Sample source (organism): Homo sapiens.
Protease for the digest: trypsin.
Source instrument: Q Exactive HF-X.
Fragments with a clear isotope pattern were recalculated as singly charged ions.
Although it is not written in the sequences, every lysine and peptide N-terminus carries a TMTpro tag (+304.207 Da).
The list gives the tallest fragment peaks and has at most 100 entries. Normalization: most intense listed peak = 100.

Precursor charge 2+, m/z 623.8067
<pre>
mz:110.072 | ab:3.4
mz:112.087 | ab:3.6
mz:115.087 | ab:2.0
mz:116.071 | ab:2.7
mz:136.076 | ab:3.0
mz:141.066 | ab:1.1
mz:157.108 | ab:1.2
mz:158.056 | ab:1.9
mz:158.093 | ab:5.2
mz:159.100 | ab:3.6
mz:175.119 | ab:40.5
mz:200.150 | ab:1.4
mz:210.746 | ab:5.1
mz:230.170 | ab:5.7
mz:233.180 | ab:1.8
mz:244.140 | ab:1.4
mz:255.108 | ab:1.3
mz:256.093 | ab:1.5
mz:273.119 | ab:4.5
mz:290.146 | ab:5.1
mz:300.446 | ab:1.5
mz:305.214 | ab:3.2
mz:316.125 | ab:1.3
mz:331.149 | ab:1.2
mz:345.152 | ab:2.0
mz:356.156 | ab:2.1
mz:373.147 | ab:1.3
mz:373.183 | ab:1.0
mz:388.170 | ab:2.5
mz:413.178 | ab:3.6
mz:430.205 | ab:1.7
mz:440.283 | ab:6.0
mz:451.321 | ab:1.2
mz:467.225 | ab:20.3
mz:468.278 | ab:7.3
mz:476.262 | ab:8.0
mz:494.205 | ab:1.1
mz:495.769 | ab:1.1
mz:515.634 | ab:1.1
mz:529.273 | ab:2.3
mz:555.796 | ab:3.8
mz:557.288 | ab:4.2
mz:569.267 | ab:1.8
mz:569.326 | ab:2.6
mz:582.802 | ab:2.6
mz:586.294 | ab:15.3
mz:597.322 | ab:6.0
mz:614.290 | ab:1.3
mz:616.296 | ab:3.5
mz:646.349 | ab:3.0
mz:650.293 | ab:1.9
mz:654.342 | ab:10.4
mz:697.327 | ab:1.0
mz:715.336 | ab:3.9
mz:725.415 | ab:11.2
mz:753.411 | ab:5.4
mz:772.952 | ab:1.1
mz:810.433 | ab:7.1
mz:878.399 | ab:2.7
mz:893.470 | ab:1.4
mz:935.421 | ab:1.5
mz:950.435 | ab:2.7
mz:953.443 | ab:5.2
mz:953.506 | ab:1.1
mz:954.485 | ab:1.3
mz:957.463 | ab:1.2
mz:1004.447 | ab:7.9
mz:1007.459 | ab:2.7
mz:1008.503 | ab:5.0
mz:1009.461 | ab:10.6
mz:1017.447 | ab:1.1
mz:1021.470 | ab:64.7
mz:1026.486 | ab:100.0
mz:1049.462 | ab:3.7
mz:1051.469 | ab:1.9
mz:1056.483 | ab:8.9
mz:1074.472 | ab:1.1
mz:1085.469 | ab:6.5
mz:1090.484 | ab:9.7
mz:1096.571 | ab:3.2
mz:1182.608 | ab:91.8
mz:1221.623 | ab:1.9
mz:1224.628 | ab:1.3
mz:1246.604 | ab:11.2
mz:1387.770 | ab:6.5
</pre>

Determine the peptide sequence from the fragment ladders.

Precursor m/z 623.8067, charge 2+, neutral mass 1245.599 Da.

y-ion series, C-terminus onward, starting at 19.018 (water plus a proton):
y1 175.119: +156.101 = R
y2 290.146: +115.027 = D
y4 494.205: +204.059 = a gap that fits C + T, or G + M(+15.99) (order open)
y? 650.293: +156.088 = a gap that fits R, or G + V (order open)
The last y ion falls 596.31 short of MH+, which corresponds to a gap that fits E + Y, after taking off the terminal +304.21 (order open)

b ions read from the N-terminal end; the starting point is a proton (1.007):
b1 468.278: +467.271 = Y with the terminal +304.21
b2 597.322: +129.044 = E
b3 654.342: +57.020 = G
b4 753.411: +99.069 = V
b5 810.433: +57.022 = G
b6 957.463: +147.030 = M(+15.99)
What remains between the final b ion and the whole peptide (MH+, less water)? 271.13 = a gap that fits D + R (order open)

The spectrum matches YEGVGM[Oxidation]DR, whose calculated mass is 1245.598 Da.

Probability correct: 99%
Marked peaks: immonium R-NH3 at 112.087 | immonium Y at 136.076 | y1-H2O+ at 157.108 | y1-NH3+ at 158.093 | y1+ at 175.119 | y2-NH3+ at 273.119 | y2+ at 290.146 | whole tag at 305.214 | y3-CH4SO+ at 373.183 | y4-CH4SO+ at 430.205 | a1+ at 440.283 | b1+ at 468.278 | y4+ at 494.205 | y5-CH4SO+ at 529.273 | a2+ at 569.326 | y6-CH4SO+ at 586.294 | b2+ at 597.322 | y6+ at 650.293 | b3+ at 654.342 | y7-CH4SO+ at 715.336 | a4+ at 725.415 | b4+ at 753.411 | b5+ at 810.433 | b6-CH4SO+ at 893.470 | b6+ at 957.463 | b7-CH4SO+ at 1008.503 | parent+ at 1246.604